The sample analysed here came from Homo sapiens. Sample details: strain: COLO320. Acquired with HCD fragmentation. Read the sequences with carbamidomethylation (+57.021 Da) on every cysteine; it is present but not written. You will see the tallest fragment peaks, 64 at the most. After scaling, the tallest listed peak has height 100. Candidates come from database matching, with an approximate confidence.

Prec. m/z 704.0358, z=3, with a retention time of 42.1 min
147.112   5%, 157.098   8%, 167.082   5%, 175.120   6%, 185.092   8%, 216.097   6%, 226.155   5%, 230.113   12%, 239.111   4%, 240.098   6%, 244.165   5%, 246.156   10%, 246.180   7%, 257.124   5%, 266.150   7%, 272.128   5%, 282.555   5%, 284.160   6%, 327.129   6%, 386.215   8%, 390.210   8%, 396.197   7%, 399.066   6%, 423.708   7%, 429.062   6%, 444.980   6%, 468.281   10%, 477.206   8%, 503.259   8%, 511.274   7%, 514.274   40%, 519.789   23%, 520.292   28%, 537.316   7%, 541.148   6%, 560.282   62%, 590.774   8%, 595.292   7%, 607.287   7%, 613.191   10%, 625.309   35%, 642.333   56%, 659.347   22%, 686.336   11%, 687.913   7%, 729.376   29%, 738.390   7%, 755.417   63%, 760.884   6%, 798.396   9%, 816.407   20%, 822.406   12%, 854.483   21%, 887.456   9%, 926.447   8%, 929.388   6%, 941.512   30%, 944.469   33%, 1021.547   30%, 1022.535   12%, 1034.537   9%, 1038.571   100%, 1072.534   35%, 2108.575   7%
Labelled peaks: 230.113 = y2 +PN, 386.215 = y3 +R, 514.274 = y4 +Q, 755.417 = y6 +IQ, 854.483 = y7 +V, 941.512 = y8 +S, 1038.571 = y9 +P, 519.789 = y9^2+, 226.155 = b2 +KP, 468.281 = b4 +EL, 729.376 = b7 +SSS, 816.407 = b8 +S, 944.469 = b9 +Q, 1072.534 = b10 +Q, 738.390 = y6-NH3, 1021.547 = y9-NH3, 511.274 = y9-NH3^2+, 798.396 = b8-H2O, 157.098 = PS-CO internal, 167.082 = PS-H2O internal, 185.092 = PS internal, 216.097 = SQ internal, 257.124 = QQ internal, 266.150 = PSV-H2O internal, 284.160 = PSV internal, 520.292 = y9^2+ isotope
Matches: {"KPELSSSSQQPSVIQQRPN": 0.99}
PTMs: none | Elemental formula: C88H148N28O32 | Theoretical neutral mass: 2109.0814 Da | Precursor error: +2.0 ppm | Explained intensity: 57% | Bond coverage: 12 of 18 | Protein: Zinc finger protein 609 (ZNF609, O15014) | Residues: 948-966 | Observed mass: 2109.086 Da